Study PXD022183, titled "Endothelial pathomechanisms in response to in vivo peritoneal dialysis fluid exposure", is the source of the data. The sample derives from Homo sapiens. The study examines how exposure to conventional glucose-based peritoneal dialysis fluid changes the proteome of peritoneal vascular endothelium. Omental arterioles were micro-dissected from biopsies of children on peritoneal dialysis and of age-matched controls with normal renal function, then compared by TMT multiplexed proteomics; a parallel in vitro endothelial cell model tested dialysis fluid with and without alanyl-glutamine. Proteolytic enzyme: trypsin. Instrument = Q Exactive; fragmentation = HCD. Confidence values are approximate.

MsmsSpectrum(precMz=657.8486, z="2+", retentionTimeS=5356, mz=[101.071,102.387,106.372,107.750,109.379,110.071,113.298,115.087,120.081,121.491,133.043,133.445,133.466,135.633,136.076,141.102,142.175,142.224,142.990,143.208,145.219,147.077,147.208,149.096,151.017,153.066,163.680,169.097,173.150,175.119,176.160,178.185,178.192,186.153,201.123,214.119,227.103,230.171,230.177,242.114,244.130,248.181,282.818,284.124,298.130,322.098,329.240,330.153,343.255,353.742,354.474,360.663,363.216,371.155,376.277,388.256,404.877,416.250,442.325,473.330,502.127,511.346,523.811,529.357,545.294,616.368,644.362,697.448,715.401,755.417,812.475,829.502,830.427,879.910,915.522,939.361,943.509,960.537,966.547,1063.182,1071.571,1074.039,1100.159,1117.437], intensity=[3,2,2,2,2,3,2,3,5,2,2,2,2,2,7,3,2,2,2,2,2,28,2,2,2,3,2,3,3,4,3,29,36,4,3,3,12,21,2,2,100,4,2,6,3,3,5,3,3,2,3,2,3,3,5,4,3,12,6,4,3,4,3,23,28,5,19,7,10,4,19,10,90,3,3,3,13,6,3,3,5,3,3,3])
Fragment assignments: 147.077 (y1), 244.130 (y2), 416.250 (b1), 545.294 (b2), 644.362 (b3), 715.401 (b4), 830.427 (b5), 943.509 (b6), 1071.571 (b7), 227.103 (y2-NH3), 388.256 (a1), 616.368 (a3), 915.522 (a6), 101.071 (Q immonium), 230.171 (cleaved tag)
Suggested sequence: (tmt)-WEVADLQPQ
Confidence in the match: 0.99
Formula: C57[13C]4H92N13[15N]O18
Error: +0.6 ppm
Share of listed intensity explained: 53%
Cleavages seen: 8 of 8
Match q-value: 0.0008
Species: Homo sapiens
Peptide ends: one end was not made by the enzyme
Order not fixed by the main ion series: none